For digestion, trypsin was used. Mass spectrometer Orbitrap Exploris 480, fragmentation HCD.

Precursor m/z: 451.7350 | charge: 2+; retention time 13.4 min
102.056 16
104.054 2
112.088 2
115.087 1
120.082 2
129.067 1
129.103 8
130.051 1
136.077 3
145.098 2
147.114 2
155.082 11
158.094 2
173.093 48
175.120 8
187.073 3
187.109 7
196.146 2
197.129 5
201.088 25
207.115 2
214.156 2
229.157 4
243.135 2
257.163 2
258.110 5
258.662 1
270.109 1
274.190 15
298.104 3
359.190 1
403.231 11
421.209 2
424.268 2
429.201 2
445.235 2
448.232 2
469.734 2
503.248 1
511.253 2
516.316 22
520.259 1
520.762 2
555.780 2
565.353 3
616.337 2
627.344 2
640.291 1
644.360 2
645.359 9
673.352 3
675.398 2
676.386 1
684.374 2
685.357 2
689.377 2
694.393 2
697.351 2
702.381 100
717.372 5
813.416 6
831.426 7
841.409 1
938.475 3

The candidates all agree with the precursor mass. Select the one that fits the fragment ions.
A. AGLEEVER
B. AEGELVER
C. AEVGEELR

B, namely AEGELVER.

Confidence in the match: probable, 90%
Alternative assignments: AEGELEVR [outside chance, 5%]
Annotation for the first candidate: 702.381 y6, 173.093 a2, 201.088 b2, 516.316 y4, 102.056 imm(E), 403.231 y3, 645.359 y5, 175.120 y1, 831.426 y7, 813.416 y7-H2O, 258.110 b3, 187.073 int(EG), 685.357 y6-NH3, 112.088 imm(R-NH3), 243.135 int(EL), 627.344 y5-H2O, 684.374 y6-H2O, 158.094 y1-NH3, 429.201 int(EGEL), 258.662 y4++